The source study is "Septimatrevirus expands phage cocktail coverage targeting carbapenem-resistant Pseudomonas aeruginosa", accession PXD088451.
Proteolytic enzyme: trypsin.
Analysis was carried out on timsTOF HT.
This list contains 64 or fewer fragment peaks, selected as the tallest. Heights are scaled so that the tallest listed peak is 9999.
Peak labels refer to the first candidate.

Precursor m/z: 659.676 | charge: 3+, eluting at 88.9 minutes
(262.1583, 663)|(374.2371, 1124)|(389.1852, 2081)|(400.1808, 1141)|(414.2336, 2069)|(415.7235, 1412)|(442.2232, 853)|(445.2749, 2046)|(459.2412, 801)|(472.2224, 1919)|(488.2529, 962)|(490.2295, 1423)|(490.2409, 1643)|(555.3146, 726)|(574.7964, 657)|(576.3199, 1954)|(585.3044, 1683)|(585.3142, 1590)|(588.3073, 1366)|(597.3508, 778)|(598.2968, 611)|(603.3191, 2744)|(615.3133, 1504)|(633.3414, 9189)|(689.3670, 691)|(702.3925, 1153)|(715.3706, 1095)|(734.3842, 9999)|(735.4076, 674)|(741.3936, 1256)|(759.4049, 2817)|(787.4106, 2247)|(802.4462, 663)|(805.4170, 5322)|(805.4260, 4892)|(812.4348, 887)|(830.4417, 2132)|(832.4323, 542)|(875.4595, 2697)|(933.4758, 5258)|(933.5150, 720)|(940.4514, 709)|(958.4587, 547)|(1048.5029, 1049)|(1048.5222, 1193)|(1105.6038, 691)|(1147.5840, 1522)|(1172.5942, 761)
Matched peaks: 374.2371 -> y4, 389.1852 -> int. LSGM, 445.2749 -> y5, 472.2224 -> b5-H2O, 490.2295 -> b5, 576.3199 -> y6, 585.3044 -> b6-H2O, 603.3191 -> b6, 633.3414 -> y7, 702.3925 -> b7, 734.3842 -> y8, 741.3936 -> b8-H2O, 759.4049 -> b8, 787.4106 -> y9-H2O, 802.4462 -> a9, 805.4260 -> y9, 812.4348 -> b9-H2O, 830.4417 -> b9, 933.4758 -> y11, 1048.5029 -> y12, 1147.5840 -> y13, 1172.5942 -> b13
Proposed peptides:
1) TLSGMIVGAVDGAATGMAIGGK, almost certain, 99%
Formula: C83H145N23O28S2 | Monoisotopic mass: 1976.0071 Da | Intensity explained: 65% | Bond coverage: 13 of 21 | Measured neutral mass: 1976.006 Da | Cleavage: one end was not made by the enzyme